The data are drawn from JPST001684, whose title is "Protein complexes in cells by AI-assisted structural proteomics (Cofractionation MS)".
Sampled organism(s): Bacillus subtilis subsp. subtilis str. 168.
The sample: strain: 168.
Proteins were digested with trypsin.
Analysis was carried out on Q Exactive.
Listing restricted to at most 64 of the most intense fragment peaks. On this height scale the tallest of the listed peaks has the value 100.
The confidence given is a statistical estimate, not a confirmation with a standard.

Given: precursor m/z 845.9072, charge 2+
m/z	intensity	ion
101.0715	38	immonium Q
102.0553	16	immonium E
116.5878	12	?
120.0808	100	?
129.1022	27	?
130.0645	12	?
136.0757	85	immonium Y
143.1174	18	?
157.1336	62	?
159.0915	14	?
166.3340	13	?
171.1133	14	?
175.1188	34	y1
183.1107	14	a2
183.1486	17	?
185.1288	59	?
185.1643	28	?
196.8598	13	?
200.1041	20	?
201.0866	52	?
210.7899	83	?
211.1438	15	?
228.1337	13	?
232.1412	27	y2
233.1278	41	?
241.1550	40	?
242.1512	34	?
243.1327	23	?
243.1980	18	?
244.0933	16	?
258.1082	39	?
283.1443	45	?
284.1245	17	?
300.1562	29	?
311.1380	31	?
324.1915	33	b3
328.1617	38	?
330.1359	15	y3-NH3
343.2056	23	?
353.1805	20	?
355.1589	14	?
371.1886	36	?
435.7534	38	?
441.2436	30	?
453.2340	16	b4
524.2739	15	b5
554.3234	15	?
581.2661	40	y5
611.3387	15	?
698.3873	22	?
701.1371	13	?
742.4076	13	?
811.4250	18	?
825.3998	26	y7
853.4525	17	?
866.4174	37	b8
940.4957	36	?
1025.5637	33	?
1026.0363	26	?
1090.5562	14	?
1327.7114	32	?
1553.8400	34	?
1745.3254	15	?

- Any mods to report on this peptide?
  Yes, the peptide has cyclisation to pyroglutamate on the N-terminus.

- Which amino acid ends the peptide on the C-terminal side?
  Arginine (R).

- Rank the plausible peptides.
  (pyro)-QVIEAENVMIAYDGR (0.99)

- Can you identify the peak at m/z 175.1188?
  The signal at m/z 175.1188 corresponds to y1, namely the last residue (R), charge 1+.

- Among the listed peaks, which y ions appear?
  y1, y2, y5 and y7.